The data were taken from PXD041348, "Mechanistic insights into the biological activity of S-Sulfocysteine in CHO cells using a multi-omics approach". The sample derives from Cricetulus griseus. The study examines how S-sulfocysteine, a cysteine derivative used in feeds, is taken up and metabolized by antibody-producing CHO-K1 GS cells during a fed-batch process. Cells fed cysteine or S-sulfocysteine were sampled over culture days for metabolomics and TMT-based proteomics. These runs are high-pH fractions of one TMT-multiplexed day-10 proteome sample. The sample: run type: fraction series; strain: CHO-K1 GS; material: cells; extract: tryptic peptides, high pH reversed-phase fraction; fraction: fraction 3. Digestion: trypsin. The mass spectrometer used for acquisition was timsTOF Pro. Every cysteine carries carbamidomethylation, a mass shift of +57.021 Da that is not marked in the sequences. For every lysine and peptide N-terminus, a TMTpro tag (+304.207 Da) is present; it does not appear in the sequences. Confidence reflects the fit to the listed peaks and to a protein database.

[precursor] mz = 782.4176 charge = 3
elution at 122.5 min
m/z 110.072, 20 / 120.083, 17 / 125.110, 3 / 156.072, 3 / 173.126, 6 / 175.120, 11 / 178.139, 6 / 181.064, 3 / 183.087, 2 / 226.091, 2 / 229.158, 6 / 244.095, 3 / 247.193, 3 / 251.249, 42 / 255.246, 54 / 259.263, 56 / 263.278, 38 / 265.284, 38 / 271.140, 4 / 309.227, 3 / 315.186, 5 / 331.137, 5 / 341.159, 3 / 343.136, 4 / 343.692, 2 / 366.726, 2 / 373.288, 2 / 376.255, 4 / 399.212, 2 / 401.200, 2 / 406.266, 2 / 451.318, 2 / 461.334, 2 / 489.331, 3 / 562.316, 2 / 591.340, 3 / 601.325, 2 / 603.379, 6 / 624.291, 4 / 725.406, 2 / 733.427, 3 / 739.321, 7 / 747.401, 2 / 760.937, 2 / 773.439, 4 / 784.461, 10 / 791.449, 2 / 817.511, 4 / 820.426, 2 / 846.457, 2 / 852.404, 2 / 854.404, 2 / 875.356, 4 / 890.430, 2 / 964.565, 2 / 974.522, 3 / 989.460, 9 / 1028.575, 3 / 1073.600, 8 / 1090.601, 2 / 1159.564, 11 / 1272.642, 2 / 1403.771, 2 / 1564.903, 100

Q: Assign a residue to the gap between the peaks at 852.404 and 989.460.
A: The separation is 137.056, consistent with histidine (H) at residue mass 137.059.

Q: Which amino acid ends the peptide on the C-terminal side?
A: It is arginine (R).

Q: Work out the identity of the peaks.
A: y1 at 175.120 | y5 at 624.291 | y6 at 739.321 | y7 at 852.404 | y8 at 989.460 | y10 at 1159.564 | y11 at 1272.642 | b1 at 376.255 | b2 at 489.331 | b3 at 603.379 | b5 at 846.457 | b6 at 974.522 | b7 at 1073.600 | a2 at 461.334 | imm. H at 110.072 | imm. F at 120.083

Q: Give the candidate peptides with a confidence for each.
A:
  ALNQDQVIAVHIDNGFMR, confident

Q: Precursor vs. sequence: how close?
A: The theoretical m/z is 782.4167, which gives an error of +1.2 ppm.

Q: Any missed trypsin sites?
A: No site was missed.

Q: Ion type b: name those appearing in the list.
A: b1, b2, b3, b5, b6 and b7.

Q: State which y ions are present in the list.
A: y1, y5, y6, y7, y8, y10 and y11.